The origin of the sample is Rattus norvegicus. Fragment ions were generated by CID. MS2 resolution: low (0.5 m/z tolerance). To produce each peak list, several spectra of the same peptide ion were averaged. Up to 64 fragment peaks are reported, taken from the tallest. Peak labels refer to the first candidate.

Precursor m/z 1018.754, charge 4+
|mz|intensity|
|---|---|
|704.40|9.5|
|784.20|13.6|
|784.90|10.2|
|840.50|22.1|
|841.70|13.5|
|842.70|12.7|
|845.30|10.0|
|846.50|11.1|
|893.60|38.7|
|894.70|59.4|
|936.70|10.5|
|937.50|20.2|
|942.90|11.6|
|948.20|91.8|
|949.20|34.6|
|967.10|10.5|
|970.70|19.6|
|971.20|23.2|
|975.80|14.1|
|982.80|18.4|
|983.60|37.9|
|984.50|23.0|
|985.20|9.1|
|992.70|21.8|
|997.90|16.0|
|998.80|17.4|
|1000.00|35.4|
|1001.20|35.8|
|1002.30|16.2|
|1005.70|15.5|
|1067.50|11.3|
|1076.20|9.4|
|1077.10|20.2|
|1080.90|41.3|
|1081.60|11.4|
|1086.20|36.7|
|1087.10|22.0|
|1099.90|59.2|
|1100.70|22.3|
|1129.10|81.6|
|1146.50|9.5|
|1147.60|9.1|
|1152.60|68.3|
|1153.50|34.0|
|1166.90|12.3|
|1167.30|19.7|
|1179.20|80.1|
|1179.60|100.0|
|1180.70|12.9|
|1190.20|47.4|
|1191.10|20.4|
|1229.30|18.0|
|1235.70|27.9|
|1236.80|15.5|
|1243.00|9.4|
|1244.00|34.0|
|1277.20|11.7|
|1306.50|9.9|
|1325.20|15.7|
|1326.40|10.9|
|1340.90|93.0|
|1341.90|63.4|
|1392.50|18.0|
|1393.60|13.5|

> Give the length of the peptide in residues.
Residue count: 36.

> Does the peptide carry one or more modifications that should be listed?
Yes (carbamidomethylation on C5 and carbamidomethylation on C26).

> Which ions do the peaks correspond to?
m/z 840.50: y7
m/z 1067.50: y9 +NI
m/z 948.20: y16^2+
m/z 1086.20: y18^2+ +EF
m/z 1179.20: y19^2+ +W
m/z 1235.70: y20^2+ +I
m/z 1340.90: y22^2+ +PL
m/z 1099.90: y28^3+
m/z 1152.60: y30^3+ +AS
m/z 1190.20: y31^3+ +L
m/z 1392.50: b14
m/z 1393.60: b14 isotope

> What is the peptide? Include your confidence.
1. VGSTC(+57.02)LASGWGSTKPLIWEFPDDLQC(+57.02)VNIHLLSNEK	99%

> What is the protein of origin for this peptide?
Glandular kallikrein-7, submandibular/renal (Klk7, P36373), residues 148 to 183.

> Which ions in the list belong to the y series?
y7, y9, y16, y18, y19, y20, y22, y28, y30 and y31.

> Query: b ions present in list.
b14.

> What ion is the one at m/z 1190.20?
That's y31^3+ at m/z 1190.20, in other words the last 31 residues (LASGWGSTKPLIWEFPDDLQCVNIHLLSNEK), charge 3+.